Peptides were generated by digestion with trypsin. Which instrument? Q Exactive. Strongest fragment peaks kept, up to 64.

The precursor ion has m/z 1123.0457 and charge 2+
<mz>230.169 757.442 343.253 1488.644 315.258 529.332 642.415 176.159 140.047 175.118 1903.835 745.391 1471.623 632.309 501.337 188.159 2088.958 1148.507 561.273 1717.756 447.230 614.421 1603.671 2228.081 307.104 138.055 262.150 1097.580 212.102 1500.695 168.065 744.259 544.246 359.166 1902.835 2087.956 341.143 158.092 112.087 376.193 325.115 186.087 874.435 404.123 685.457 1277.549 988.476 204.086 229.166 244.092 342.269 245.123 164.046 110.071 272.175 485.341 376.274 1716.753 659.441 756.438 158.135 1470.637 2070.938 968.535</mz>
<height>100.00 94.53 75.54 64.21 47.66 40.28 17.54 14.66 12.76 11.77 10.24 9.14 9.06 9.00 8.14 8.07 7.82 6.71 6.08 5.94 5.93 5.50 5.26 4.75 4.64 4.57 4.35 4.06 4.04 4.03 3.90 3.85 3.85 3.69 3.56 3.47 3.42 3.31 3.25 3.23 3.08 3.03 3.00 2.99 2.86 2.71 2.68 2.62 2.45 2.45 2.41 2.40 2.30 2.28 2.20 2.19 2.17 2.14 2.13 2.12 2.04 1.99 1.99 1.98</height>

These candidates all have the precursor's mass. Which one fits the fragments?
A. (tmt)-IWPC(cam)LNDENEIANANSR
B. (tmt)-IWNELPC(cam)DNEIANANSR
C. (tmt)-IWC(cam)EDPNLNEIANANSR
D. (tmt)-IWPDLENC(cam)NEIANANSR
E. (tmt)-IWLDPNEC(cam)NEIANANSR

(tmt)-IWLDPNEC(cam)NEIANANSR, option E.

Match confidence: high, 99%
Assignments: Imm-R-NH3 (112.087) | y1-NH3+ (158.092) | y1+ (175.118) | int(AN) (186.087) | int(PN) (212.102) | whole tag (230.169) | int(NE) (244.092) | y2-NH3+ (245.123) | y2+ (262.150) | a1+ (315.258) | int(PNE) (341.143) | b1+ (343.253) | y3-NH3+ (359.166) | y3+ (376.193) | int(NEC(cam)) (404.123) | y4+ (447.230) | a2+ (501.337) | b2+ (529.332) | y5-NH3+ (544.246) | y5+ (561.273) | a3+ (614.421) | y6+ (632.309) | b3+ (642.415) | int(PNEC(cam)NE) (744.259) | y7+ (745.391) | b4+ (757.442) | y8+ (874.435) | b6+ (968.535) | y9+ (988.476) | b7+ (1097.580) | y10+ (1148.507) | y11+ (1277.549) | y13-H2O+ (1470.637) | y13-NH3+ (1471.623) | y13+ (1488.644) | b10+ (1500.695) | y14+ (1603.671) | y15+ (1716.753) | y16+ (1902.835)